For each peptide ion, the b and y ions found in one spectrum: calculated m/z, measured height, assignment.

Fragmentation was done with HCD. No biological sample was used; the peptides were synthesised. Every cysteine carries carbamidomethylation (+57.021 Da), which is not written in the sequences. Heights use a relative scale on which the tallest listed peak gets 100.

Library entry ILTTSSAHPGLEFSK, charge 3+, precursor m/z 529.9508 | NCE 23
- mass:147.1128 | i:1 | annotation:y1
- mass:227.1754 | i:17 | annotation:b2
- mass:234.1448 | i:1 | annotation:y2
- mass:328.2231 | i:2 | annotation:b3
- mass:381.2133 | i:1 | annotation:y3
- mass:389.2107 | i:2 | annotation:y7++
- mass:406.2191 | i:1 | annotation:b8++
- mass:429.2708 | i:1 | annotation:b4
- mass:457.7402 | i:1 | annotation:y8++
- mass:493.2587 | i:1 | annotation:y9++
- mass:510.2558 | i:1 | annotation:y4
- mass:516.3028 | i:1 | annotation:b5
- mass:536.7747 | i:1 | annotation:y10++
- mass:580.2908 | i:5 | annotation:y11++
- mass:623.3399 | i:1 | annotation:y5
- mass:630.8146 | i:10 | annotation:y12++
- mass:680.3614 | i:1 | annotation:y6
- mass:681.3384 | i:100 | annotation:y13++
- mass:721.3698 | i:1 | annotation:b14++
- mass:737.8804 | i:13 | annotation:y14++
- mass:777.4141 | i:3 | annotation:y7
- mass:811.4308 | i:1 | annotation:b8
- mass:914.4730 | i:1 | annotation:y8
- mass:985.5101 | i:1 | annotation:y9
- mass:1072.5422 | i:1 | annotation:y10
- mass:1159.5742 | i:1 | annotation:y11

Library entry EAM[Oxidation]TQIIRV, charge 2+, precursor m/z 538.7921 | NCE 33
- mass:118.0863 | i:1 | annotation:y1
- mass:201.0870 | i:9 | annotation:b2
- mass:274.1874 | i:55 | annotation:y2
- mass:314.7107 | i:1 | annotation:y5++
- mass:348.1224 | i:9 | annotation:b3
- mass:387.2714 | i:54 | annotation:y3
- mass:438.7522 | i:3 | annotation:y7++
- mass:500.3555 | i:78 | annotation:y4
- mass:577.2286 | i:1 | annotation:b5
- mass:628.4141 | i:58 | annotation:y5
- mass:690.3127 | i:1 | annotation:b6
- mass:729.4617 | i:100 | annotation:y6
- mass:876.4971 | i:14 | annotation:y7
- mass:947.5342 | i:1 | annotation:y8

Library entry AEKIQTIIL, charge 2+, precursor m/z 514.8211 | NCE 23
- mass:132.1019 | i:22 | annotation:y1
- mass:201.0870 | i:5 | annotation:b2
- mass:245.1860 | i:55 | annotation:y2
- mass:329.1819 | i:2 | annotation:b3
- mass:336.1898 | i:4 | annotation:b6++
- mass:358.2700 | i:1 | annotation:y3
- mass:392.7318 | i:26 | annotation:b7++
- mass:442.2660 | i:4 | annotation:b4
- mass:449.2738 | i:15 | annotation:b8++
- mass:459.3177 | i:3 | annotation:y4
- mass:570.3246 | i:9 | annotation:b5
- mass:587.3763 | i:1 | annotation:y5
- mass:671.3723 | i:20 | annotation:b6
- mass:700.4603 | i:1 | annotation:y6
- mass:784.4564 | i:100 | annotation:b7
- mass:828.5553 | i:8 | annotation:y7
- mass:897.5404 | i:32 | annotation:b8
- mass:957.5979 | i:1 | annotation:y8

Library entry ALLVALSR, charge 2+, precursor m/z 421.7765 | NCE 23
- mass:175.1190 | i:2 | annotation:y1
- mass:185.1284 | i:62 | annotation:b2
- mass:262.1510 | i:6 | annotation:y2
- mass:273.1739 | i:1 | annotation:y5++
- mass:298.2125 | i:47 | annotation:b3
- mass:329.7159 | i:28 | annotation:y6++
- mass:375.2350 | i:17 | annotation:y3
- mass:386.2580 | i:4 | annotation:y7++
- mass:397.2809 | i:11 | annotation:b4
- mass:446.2722 | i:93 | annotation:y4
- mass:468.3181 | i:4 | annotation:b5
- mass:545.3406 | i:93 | annotation:y5
- mass:581.4021 | i:1 | annotation:b6
- mass:658.4246 | i:100 | annotation:y6
- mass:771.5087 | i:1 | annotation:y7

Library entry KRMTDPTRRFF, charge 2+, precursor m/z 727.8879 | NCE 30
- mass:166.0863 | i:3 | annotation:y1
- mass:285.2033 | i:3 | annotation:b2
- mass:412.2323 | i:2 | annotation:y6++
- mass:416.2438 | i:2 | annotation:b3
- mass:469.2558 | i:7 | annotation:y3
- mass:493.7636 | i:1 | annotation:b8++
- mass:517.2915 | i:2 | annotation:b4
- mass:571.8142 | i:10 | annotation:b9++
- mass:625.3569 | i:2 | annotation:y4
- mass:632.3185 | i:100 | annotation:b5
- mass:645.3484 | i:9 | annotation:b10++
- mass:663.8404 | i:2 | annotation:y10++
- mass:823.4573 | i:68 | annotation:y6
- mass:986.5200 | i:2 | annotation:b8
- mass:1170.5724 | i:2 | annotation:y9

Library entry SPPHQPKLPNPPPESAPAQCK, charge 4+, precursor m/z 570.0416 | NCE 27
- mass:147.1128 | i:7 | annotation:y1
- mass:185.0921 | i:6 | annotation:b2
- mass:302.1496 | i:86 | annotation:y5++
- mass:307.1435 | i:4 | annotation:y2
- mass:337.6682 | i:6 | annotation:y6++
- mass:398.5524 | i:7 | annotation:b11+++
- mass:430.9033 | i:9 | annotation:b12+++
- mass:435.2020 | i:6 | annotation:y3
- mass:506.2391 | i:13 | annotation:y4
- mass:535.2791 | i:5 | annotation:b15+++
- mass:542.7582 | i:11 | annotation:y10++
- mass:547.2623 | i:12 | annotation:b5
- mass:548.7985 | i:61 | annotation:b10++
- mass:591.2846 | i:7 | annotation:y11++
- mass:597.3250 | i:15 | annotation:b11++
- mass:603.2919 | i:100 | annotation:y5
- mass:645.8513 | i:17 | annotation:b12++
- mass:674.3290 | i:9 | annotation:y6
- mass:758.8990 | i:13 | annotation:b14++
- mass:761.3610 | i:11 | annotation:y7
- mass:802.4150 | i:21 | annotation:b15++
- mass:837.9335 | i:17 | annotation:b16++
- mass:987.4564 | i:12 | annotation:y9
- mass:1096.5898 | i:4 | annotation:b10

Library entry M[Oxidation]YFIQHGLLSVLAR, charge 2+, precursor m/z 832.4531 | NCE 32
- mass:175.1190 | i:14 | annotation:y1
- mass:246.1561 | i:7 | annotation:y2
- mass:311.1060 | i:45 | annotation:b2
- mass:359.2401 | i:8 | annotation:y3
- mass:458.1744 | i:63 | annotation:b3
- mass:458.3085 | i:5 | annotation:y4
- mass:483.2982 | i:21 | annotation:y9++
- mass:545.3406 | i:18 | annotation:y5
- mass:547.3275 | i:3 | annotation:y10++
- mass:571.2585 | i:7 | annotation:b4
- mass:603.8695 | i:9 | annotation:y11++
- mass:658.4246 | i:19 | annotation:y6
- mass:677.4037 | i:30 | annotation:y12++
- mass:699.3171 | i:2 | annotation:b5
- mass:758.9354 | i:10 | annotation:y13++
- mass:771.5087 | i:13 | annotation:y7
- mass:828.5302 | i:91 | annotation:y8
- mass:836.3760 | i:6 | annotation:b6
- mass:893.3975 | i:3 | annotation:b7
- mass:965.5891 | i:100 | annotation:y9
- mass:1006.4815 | i:3 | annotation:b8
- mass:1093.6477 | i:73 | annotation:y10
- mass:1119.5656 | i:3 | annotation:b9
- mass:1206.7317 | i:33 | annotation:y11
- mass:1353.8002 | i:15 | annotation:y12
- mass:1489.7872 | i:1 | annotation:b13
- mass:1516.8634 | i:1 | annotation:y13

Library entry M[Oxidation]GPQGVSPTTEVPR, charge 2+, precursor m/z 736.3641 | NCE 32
- mass:175.1190 | i:3 | annotation:y1
- mass:205.0641 | i:7 | annotation:b2
- mass:272.1717 | i:20 | annotation:y2
- mass:302.1169 | i:4 | annotation:b3
- mass:371.2401 | i:9 | annotation:y3
- mass:400.2191 | i:1 | annotation:y7++
- mass:430.1755 | i:8 | annotation:b4
- mass:443.7351 | i:1 | annotation:y8++
- mass:487.1969 | i:6 | annotation:b5
- mass:500.2827 | i:3 | annotation:y4
- mass:585.8093 | i:1 | annotation:y11++
- mass:586.2654 | i:9 | annotation:b6
- mass:601.3304 | i:4 | annotation:y5
- mass:634.3357 | i:23 | annotation:y12++
- mass:662.8464 | i:2 | annotation:y13++
- mass:673.2974 | i:3 | annotation:b7
- mass:702.3781 | i:3 | annotation:y6
- mass:799.4308 | i:51 | annotation:y7
- mass:886.4629 | i:100 | annotation:y8
- mass:985.5313 | i:21 | annotation:y9
- mass:1042.5527 | i:59 | annotation:y10
- mass:1101.4882 | i:1 | annotation:b11
- mass:1170.6113 | i:7 | annotation:y11
- mass:1200.5565 | i:1 | annotation:b12
- mass:1267.6641 | i:5 | annotation:y12
- mass:1324.6855 | i:3 | annotation:y13

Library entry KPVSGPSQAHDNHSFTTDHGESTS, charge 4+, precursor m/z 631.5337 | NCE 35
- mass:106.0499 | i:100 | annotation:y1
- mass:207.0975 | i:37 | annotation:y2
- mass:226.1550 | i:51 | annotation:b2
- mass:294.1296 | i:10 | annotation:y3
- mass:325.2234 | i:32 | annotation:b3
- mass:452.5532 | i:32 | annotation:b13+++
- mass:469.2769 | i:36 | annotation:b5
- mass:481.5639 | i:61 | annotation:b14+++
- mass:552.7753 | i:23 | annotation:b11++
- mass:609.7968 | i:46 | annotation:b12++
- mass:617.2526 | i:33 | annotation:y6
- mass:636.2941 | i:32 | annotation:b18+++
- mass:678.3262 | i:56 | annotation:b13++
- mass:700.9876 | i:30 | annotation:b20+++
- mass:744.0018 | i:64 | annotation:b21+++
- mass:773.0125 | i:35 | annotation:b22+++
- mass:799.0109 | i:17 | annotation:y23+++
- mass:833.3271 | i:27 | annotation:y8
- mass:871.8537 | i:15 | annotation:y16++
- mass:934.3748 | i:44 | annotation:y9
- mass:953.9376 | i:51 | annotation:b18++
- mass:1081.4432 | i:28 | annotation:y10
- mass:1099.9521 | i:37 | annotation:y21++

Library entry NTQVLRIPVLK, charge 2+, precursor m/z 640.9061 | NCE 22
- mass:147.1128 | i:75 | annotation:y1
- mass:216.0979 | i:13 | annotation:b2
- mass:260.1969 | i:82 | annotation:y2
- mass:344.1565 | i:17 | annotation:b3
- mass:413.2507 | i:14 | annotation:b7++
- mass:456.3181 | i:71 | annotation:y4
- mass:511.3113 | i:61 | annotation:b9++
- mass:533.3608 | i:33 | annotation:y9++
- mass:567.8533 | i:52 | annotation:b10++
- mass:569.4021 | i:16 | annotation:y5
- mass:583.8846 | i:33 | annotation:y10++
- mass:712.4100 | i:28 | annotation:b6
- mass:725.5032 | i:17 | annotation:y6
- mass:825.4941 | i:84 | annotation:b7
- mass:838.5873 | i:44 | annotation:y7
- mass:937.6557 | i:32 | annotation:y8
- mass:1021.6153 | i:93 | annotation:b9
- mass:1065.7142 | i:19 | annotation:y9
- mass:1134.6993 | i:100 | annotation:b10